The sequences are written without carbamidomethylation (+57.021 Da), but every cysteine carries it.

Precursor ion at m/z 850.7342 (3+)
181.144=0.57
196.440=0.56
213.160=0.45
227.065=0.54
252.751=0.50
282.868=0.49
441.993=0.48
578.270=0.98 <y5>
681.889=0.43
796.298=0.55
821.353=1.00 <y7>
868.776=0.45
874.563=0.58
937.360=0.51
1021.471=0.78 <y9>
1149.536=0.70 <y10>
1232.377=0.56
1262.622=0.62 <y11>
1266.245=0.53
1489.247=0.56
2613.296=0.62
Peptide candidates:
#1 SVNLDQWTSEQIQSIQDMGNTR, probability 0.60
Precursor neutral mass: 2549.181 Da

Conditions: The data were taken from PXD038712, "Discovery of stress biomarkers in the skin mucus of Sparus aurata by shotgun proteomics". Sampled organism(s): Sparus aurata. Recorded for this sample: material: skin mucus; treatment: hypoxia. The sample was digested using trypsin. The instrument was Q Exactive.